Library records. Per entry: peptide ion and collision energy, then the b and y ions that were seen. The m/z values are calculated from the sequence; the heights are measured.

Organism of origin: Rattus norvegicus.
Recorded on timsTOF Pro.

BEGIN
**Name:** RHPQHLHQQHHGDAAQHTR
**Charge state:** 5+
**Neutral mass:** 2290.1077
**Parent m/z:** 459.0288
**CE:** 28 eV
[294.167, 53] = b2
[328.672, 71] = b5++
[413.226, 44] = y3
[428.207, 61] = y8++
[453.744, 100] = b7++
[517.773, 48] = b8++
[519.279, 40] = b4
[541.284, 32] = y4
[612.321, 39] = y5
[656.338, 50] = b5
[683.358, 35] = y6
[769.422, 45] = b6
[855.407, 43] = y8
[906.481, 36] = b7
[999.481, 33] = y17++
END

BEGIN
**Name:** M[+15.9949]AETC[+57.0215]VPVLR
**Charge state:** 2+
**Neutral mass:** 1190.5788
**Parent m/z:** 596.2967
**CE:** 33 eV
[219.080, 41] = b2
[348.122, 61] = b3
[484.324, 100] = y4
[583.393, 44] = y5
[609.201, 21] = b5
[708.269, 34] = b6
[743.423, 32] = y6
[805.322, 34] = b7
[844.471, 63] = y7
[973.514, 57] = y8
[1044.551, 15] = y9
END

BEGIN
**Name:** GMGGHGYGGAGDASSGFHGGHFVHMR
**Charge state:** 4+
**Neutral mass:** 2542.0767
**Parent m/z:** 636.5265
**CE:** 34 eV
[306.159, 18] = y2
[440.171, 25] = b5
[443.218, 25] = y3
[451.682, 26] = b11++
[470.732, 24] = y8++
[497.193, 14] = b6
[509.196, 16] = b12++
[539.262, 87] = y9++
[542.287, 17] = y4
[544.714, 18] = b13++
[612.796, 17] = y10++
[641.307, 49] = y11++
[660.256, 7] = b7
[660.257, 20] = b16++
[684.823, 50] = y12++
[689.355, 28] = y5
[717.277, 6] = b8
[728.339, 85] = y13++
[763.857, 14] = y14++
[774.299, 45] = b9
[802.321, 13] = b18++
[821.371, 21] = y15++
[826.414, 11] = y6
[845.336, 100] = b10
[849.881, 12] = y16++
[883.436, 12] = y7
[885.400, 37] = y17++
[902.357, 6] = b11
[913.911, 15] = y18++
[927.872, 6] = b21++
[940.457, 57] = y8
[942.421, 18] = y19++
[1001.406, 15] = b22++
[1017.384, 32] = b12
[1077.516, 15] = y9
[1088.421, 13] = b13
[1368.638, 18] = y12
END

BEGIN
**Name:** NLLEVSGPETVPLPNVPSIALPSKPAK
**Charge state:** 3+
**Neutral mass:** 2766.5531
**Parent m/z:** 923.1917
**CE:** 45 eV
[228.134, 96] = b2
[315.203, 55] = y3
[341.218, 89] = b3
[443.298, 43] = y4
[470.261, 76] = b4
[627.382, 100] = y6
[709.922, 81] = y14++
[811.504, 36] = y8
[1040.526, 42] = b10
[1149.657, 75] = y23++
[1214.178, 87] = y24++
[1270.720, 70] = y25++
END

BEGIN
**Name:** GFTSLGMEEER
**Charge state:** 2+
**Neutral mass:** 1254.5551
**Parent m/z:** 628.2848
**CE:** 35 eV
[306.145, 17] = b3
[393.177, 45] = b4
[562.247, 32] = y4
[693.287, 48] = y5
[694.323, 16] = b7
[750.309, 100] = y6
[863.393, 17] = y7
[950.425, 47] = y8
[952.408, 18] = b9
[1051.472, 19] = y9
END

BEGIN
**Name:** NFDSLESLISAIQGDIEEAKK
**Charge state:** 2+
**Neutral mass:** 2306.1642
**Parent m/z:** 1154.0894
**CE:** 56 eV
[346.245, 82] = y3
[604.330, 24] = y5
[706.304, 85] = b6
[793.336, 100] = b7
[889.463, 26] = y8
[906.420, 56] = b8
[1019.504, 42] = b9
[1106.536, 64] = b10
[1130.605, 65] = y10
[1201.642, 36] = y11
[1401.758, 42] = y13
[1514.842, 46] = y14
END

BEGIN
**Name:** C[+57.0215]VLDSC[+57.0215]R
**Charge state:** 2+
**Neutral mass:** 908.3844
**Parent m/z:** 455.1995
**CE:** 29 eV
[260.106, 16] = b2
[422.182, 25] = y3
[537.209, 30] = y4
[650.293, 100] = y5
[749.361, 15] = y6
END

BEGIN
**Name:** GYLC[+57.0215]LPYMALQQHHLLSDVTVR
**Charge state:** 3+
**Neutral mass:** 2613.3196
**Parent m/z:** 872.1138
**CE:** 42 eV
[221.092, 76] = b2
[334.176, 67] = b3
[474.303, 64] = y4
[494.207, 82] = b4
[589.330, 66] = y5
[607.291, 53] = b5
[676.362, 51] = y6
[704.344, 31] = b6
[716.886, 63] = y12++
[789.446, 67] = y7
[808.947, 34] = y14++
[874.467, 64] = y15++
[902.531, 57] = y8
[913.447, 40] = b15++
[1004.525, 100] = y17++
[1061.067, 94] = y18++
[1141.083, 48] = y19++
[1304.707, 29] = y11
END

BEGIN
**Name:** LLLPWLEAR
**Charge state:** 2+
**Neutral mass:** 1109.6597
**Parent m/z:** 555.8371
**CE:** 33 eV
[227.175, 38] = b2
[246.156, 23] = y2
[340.259, 4] = b3
[375.199, 17] = y3
[437.312, 6] = b4
[488.283, 89] = y4
[623.392, 4] = b5
[674.362, 88] = y5
[736.476, 1] = b6
[771.415, 45] = y6
[884.499, 100] = y7
[997.583, 21] = y8
END

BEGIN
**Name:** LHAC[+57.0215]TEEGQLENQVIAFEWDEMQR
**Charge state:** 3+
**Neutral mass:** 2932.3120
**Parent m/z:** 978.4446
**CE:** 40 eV
[513.719, 100] = b9++
[755.833, 11] = b13++
[861.909, 56] = b15++
[864.367, 12] = y6
[897.428, 78] = b16++
[897.909, 90] = y14++
[993.409, 23] = y7
[1026.431, 55] = b9
[1140.478, 18] = y8
[1211.515, 22] = y9
[1268.558, 44] = b11
END

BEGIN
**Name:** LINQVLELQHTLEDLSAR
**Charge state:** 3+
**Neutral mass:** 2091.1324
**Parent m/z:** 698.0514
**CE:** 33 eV
[341.218, 73] = b3
[521.270, 100] = y9++
[561.299, 32] = y5
[568.345, 70] = b5
[641.841, 56] = y11++
[690.342, 57] = y6
[706.362, 50] = y12++
[762.904, 80] = y13++
[803.426, 66] = y7
[812.439, 78] = y14++
[876.468, 72] = y15++
[933.489, 68] = y16++
[990.031, 81] = y17++
END

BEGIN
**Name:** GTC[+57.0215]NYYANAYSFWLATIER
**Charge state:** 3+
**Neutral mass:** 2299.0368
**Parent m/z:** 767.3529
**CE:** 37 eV
[351.711, 84] = y6++
[518.293, 84] = y4
[589.330, 100] = y5
[702.414, 79] = y6
[830.314, 90] = b7
[888.494, 78] = y7
[1122.594, 76] = y9
END

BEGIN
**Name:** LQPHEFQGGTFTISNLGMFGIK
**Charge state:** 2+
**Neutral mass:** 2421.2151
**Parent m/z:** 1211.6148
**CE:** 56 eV
[464.287, 100] = y4
[476.262, 30] = b4
[595.327, 34] = y5
[605.304, 76] = b5
[652.349, 16] = y6
[752.373, 23] = b6
[879.476, 41] = y8
[937.453, 52] = b8
[966.508, 26] = y9
[994.474, 37] = b9
[1343.638, 12] = b12
[1485.777, 35] = y14
END

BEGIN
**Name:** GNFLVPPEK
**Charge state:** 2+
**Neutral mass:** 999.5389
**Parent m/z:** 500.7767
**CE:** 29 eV
[319.140, 55] = b3
[373.208, 57] = y3
[470.261, 100] = y4
[569.329, 46] = y5
[682.413, 35] = y6
[829.482, 56] = y7
END